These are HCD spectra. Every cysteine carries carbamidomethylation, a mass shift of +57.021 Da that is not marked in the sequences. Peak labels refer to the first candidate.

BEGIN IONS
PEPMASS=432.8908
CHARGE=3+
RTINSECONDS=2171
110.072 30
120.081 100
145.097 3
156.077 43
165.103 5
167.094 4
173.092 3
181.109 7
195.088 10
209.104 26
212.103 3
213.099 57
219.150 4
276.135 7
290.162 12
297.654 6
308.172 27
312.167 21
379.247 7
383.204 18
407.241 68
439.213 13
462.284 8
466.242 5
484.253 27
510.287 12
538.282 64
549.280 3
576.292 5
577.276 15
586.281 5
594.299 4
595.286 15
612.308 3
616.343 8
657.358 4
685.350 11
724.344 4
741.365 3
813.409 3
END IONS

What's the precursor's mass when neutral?
The m/z less the proton mass (1.00728), all multiplied by 3, is 1295.651 Da.

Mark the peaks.
y1 +H 156.077 | y2 +G 213.099 | y3 +V 312.167 | y4 +A 383.204 | y5 +T 484.253 | y6 +Q 612.308 | b2 +HA 209.104 | b3 +V 308.172 | b4 +V 407.241 | b5 +M 538.282 | b6 +F 685.350 | b7 +Q 813.409 | y2-H2O 195.088 | y5-H2O 466.242 | y6-H2O 594.299 | y6-NH3 595.286 | y6-H2O++ 297.654 | y7-H2O 741.365 | b3-H2O 290.162 | a2 181.109 | a4 379.247 | a5 510.287 | a6 657.358 | int(TA-CO) 145.097 | int(TA) 173.092 | int(FQ) 276.135 | imm H 110.072 | imm F 120.081

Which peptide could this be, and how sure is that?
1) HAVVMFQTAVGH | 0.99

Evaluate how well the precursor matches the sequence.
Taking 432.8888 as the calculated m/z, the error equals +4.7 ppm.

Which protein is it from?
Lysosome-associated membrane glycoprotein 3 (LAMP3, Q9UQV4), residues 324 to 335.

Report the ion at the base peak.
It is imm F at m/z 120.081: the immonium ion of phenylalanine.

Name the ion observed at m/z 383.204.
The peak at m/z 383.204 belongs to y4, i.e. the last 4 residues (AVGH), charge 1+.